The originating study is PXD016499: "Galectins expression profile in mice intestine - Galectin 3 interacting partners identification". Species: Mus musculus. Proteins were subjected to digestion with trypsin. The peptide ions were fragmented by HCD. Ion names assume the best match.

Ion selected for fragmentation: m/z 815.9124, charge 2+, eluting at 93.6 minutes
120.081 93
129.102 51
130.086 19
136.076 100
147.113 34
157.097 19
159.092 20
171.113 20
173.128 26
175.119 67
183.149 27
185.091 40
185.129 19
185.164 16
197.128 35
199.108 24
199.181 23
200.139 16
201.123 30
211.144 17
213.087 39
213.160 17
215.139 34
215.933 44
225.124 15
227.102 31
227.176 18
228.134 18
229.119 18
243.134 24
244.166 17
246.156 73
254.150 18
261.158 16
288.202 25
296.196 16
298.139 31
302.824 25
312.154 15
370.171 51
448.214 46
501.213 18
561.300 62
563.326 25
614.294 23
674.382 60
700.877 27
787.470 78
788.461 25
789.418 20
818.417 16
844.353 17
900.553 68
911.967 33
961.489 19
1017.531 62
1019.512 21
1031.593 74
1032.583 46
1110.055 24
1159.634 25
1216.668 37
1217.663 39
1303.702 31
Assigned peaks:
- y1, 175.12
- y2, 246.16
- PSGQ internal, 370.17
- y4, 448.21
- PSGQM internal, 501.21
- y5, 561.30
- PSGQML internal, 614.29
- y6, 674.38
- y13(2+), 700.88
- y7, 787.47
- b8, 844.35
- y8, 900.55
- y9, 1031.59
- y10, 1159.63
- y11, 1216.67
- y11 isotope, 1217.66
- y12, 1303.70
Peptide matches:
1. DDPSGQMLLLLSDAR - 0.99
Molecular formula: C68H115N19O25S | Precursor mass error: +4.3 ppm | Matched intensity: 37% | Bonds covered: 12 of 14 | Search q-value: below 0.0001 | From protein: Plectin (Plec, Q9QXS1) | Protein positions: 4011-4025 | Precursor neutral mass: 1629.810 Da | Residues the ladder does not order: S12-D13